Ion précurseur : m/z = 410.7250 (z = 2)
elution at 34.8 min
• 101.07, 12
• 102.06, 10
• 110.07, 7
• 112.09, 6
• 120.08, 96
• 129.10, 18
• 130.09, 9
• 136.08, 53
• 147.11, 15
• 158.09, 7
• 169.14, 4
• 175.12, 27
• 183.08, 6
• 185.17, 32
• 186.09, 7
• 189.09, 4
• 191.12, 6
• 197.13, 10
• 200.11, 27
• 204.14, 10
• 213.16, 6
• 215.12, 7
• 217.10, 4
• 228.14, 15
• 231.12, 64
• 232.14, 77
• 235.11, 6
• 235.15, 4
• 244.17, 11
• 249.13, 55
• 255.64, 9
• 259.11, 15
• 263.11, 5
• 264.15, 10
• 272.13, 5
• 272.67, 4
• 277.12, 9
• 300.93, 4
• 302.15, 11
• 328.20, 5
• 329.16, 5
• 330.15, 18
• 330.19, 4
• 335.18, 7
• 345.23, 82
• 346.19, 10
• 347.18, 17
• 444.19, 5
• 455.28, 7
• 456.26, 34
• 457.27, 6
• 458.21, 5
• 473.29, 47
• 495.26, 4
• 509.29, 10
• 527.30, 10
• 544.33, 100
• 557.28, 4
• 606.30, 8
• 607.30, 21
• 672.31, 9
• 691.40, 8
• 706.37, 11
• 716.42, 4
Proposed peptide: EFAQIGR [very high]
Elemental formula: C36H57N11O11
Theoretical neutral mass: 819.4239 Da
Matched intensity: 61%
Measured neutral mass: 819.435 Da
Residues whose order the peaks leave open: none
Peak assignments:
175.12 y1
232.14 y2
345.23 y3
473.29 y4
544.33 y5
272.67 y5^2
691.40 y6
277.12 b2
158.09 y1-NH3
215.12 y2-NH3
328.20 y3-NH3
455.28 y4-H2O
456.26 y4-NH3
527.30 y5-NH3
264.15 y5-NH3^2
259.11 b2-H2O
330.15 b3-H2O
458.21 b4-H2O
102.06 a1
249.13 a2
200.11 AQ internal
347.18 FAQ internal
101.07 Q immonium
112.09 R-NH3 immonium
120.08 F immonium

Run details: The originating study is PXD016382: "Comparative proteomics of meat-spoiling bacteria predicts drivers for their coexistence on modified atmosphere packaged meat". The sample: material: bacterial cells; medium: meat simulation medium; time: exponential growth phase. Digestion enzyme: trypsin. The measurements used Q Exactive HF-X as the mass spectrometer and HCD for fragmentation.